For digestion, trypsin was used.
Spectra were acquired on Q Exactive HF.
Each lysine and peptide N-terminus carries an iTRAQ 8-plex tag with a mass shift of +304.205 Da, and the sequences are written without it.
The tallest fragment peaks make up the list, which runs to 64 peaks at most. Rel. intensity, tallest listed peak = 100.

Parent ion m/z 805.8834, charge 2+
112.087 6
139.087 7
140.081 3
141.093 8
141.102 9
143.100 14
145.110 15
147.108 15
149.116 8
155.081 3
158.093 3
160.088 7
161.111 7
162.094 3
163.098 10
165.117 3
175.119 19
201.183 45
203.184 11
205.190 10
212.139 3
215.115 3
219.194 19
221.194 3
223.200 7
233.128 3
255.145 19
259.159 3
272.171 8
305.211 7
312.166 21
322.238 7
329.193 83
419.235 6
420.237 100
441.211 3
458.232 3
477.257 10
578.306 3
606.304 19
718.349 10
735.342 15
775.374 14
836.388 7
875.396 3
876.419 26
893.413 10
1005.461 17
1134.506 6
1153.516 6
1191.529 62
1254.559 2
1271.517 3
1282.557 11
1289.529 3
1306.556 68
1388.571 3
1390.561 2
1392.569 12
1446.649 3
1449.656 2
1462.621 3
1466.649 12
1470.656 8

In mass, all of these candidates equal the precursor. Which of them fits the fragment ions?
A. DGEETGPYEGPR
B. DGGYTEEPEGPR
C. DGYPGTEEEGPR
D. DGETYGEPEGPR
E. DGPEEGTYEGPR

Candidate A. How many b and y ions match? 18 for A, 10 for B, 10 for C, 12 for D and 10 for E.

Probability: 99%
Ions assigned: imm(R-NH3) = 112.087, internal-GP = 155.081, y1-NH3 = 158.093, y1 = 175.119, y2-NH3 = 255.145, y2 = 272.171, tag ion = 305.211, y3-NH3 = 312.166, y3 = 329.193, b1 = 420.237, y4-NH3 = 441.211, y4 = 458.232, b2 = 477.257, a3 = 578.306, b3 = 606.304, y6 = 718.349, b4 = 735.342, y7 = 775.374, b5 = 836.388, b6-H2O = 875.396, y8 = 876.419, b6 = 893.413, y9 = 1005.461, y10 = 1134.506, b8 = 1153.516, y11 = 1191.529, b9 = 1282.557